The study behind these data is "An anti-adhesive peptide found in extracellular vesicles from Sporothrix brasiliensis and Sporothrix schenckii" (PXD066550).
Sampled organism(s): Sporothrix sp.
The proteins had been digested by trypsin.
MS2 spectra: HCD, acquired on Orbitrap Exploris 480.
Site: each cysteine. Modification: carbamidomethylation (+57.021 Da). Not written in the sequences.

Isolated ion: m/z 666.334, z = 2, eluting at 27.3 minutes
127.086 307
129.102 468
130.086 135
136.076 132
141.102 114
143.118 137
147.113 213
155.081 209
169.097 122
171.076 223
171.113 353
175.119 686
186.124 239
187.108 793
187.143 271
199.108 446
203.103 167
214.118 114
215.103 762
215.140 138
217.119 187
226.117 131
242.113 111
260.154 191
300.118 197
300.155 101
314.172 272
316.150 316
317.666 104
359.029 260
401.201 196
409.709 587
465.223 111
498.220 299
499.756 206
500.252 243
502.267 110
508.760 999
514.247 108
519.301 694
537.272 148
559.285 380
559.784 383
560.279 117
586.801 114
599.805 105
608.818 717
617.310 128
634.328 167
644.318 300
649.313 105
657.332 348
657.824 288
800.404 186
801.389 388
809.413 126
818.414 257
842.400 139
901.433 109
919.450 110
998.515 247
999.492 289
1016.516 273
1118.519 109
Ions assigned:
int. TP-CO: 171.11
y1+: 175.12
a2+: 187.11
int. TP: 199.11
b2+: 215.10
int. PSD: 300.12
int. TPT: 300.16
b3+: 316.15
y7-NH3++: 401.20
y7++: 409.71
int. PTPSD: 498.22
y9-H2O++: 499.76
y9++: 508.76
b5+: 514.25
y4+: 519.30
y10++: 559.29
y10++ 13C: 559.78
y11++: 608.82
y5+: 634.33
precursor-H2O++: 657.33
precursor-NH3++: 657.82
y7-H2O+: 800.40
y7-NH3+: 801.39
y7+: 818.41
y9-NH3+: 999.49
y9+: 1016.52
Sequence: DVTPTPSDSTRR (prob. 99%)
Explained intensity: 61%
Backbone bonds with an ion: 7 of 11
Order not fixed by the main ion series: P4-T5, P6-S7, S9-R11